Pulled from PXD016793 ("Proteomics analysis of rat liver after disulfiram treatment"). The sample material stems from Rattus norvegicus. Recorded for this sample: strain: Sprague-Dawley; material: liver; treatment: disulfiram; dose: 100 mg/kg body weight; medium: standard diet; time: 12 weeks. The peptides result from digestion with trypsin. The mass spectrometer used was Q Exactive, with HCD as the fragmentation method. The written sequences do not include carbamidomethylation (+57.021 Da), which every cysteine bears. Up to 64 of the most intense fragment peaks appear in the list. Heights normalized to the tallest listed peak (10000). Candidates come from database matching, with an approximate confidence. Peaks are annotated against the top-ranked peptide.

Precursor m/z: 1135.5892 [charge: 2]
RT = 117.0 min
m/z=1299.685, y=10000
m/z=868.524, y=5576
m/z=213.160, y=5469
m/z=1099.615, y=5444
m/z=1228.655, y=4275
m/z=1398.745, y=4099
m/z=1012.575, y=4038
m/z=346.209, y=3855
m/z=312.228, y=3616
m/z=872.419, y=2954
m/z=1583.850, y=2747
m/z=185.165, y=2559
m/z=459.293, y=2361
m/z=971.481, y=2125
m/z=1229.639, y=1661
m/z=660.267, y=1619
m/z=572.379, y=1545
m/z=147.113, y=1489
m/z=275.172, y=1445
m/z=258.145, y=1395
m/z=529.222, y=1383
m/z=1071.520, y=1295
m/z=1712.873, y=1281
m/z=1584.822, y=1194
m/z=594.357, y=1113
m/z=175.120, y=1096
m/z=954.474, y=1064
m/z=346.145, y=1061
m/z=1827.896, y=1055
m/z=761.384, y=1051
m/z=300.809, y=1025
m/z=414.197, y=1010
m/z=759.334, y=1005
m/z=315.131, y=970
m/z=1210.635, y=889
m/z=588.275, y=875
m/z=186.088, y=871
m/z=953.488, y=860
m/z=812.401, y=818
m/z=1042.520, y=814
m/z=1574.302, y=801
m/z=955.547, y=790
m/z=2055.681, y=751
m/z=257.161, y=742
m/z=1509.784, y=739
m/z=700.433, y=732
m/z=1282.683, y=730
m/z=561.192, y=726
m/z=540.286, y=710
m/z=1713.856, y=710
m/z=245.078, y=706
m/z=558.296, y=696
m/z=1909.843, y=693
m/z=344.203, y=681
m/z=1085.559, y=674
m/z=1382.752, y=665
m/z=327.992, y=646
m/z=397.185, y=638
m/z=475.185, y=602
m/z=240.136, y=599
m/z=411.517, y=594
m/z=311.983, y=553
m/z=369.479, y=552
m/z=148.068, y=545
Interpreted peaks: y13 (1299.685); y8 (868.524); b2 (213.160); y11 (1099.615); y12 (1228.655); y14 (1398.745); y10 (1012.575); y3 (346.209); b3 (312.228); b8 (872.419); y16 (1583.850); a2 (185.165); y4 (459.293); b9 (971.481); y5 (572.379); y1 (147.113); y2 (275.172); y2-NH3 (258.145); y17 (1712.873); int PAQLLA (594.357); b9-NH3 (954.474); int VMD (346.145); y18 (1827.896); int EGQV (414.197); int EGQ (315.131); y12-H2O (1210.635); int GQ (186.088); b9-H2O (953.488); b10 (1042.520); y9 (955.547); y2-H2O (257.161); y15-NH3 (1509.784); y6 (700.433); y13-NH3 (1282.683); b5-H2O (540.286); int DE (245.078); b5 (558.296); int LVM (344.203); int VMDE (475.185)
Shortlist:
1. VLVMDEGQVAESGSPAQLLAQK | 99%
Modifications: none
Formula: C97H164N26O34S
Precursor mass error: +0.6 ppm
Intensity explained: 79%
Backbone bonds with an ion: 18 of 21
Protein's organism: Rattus norvegicus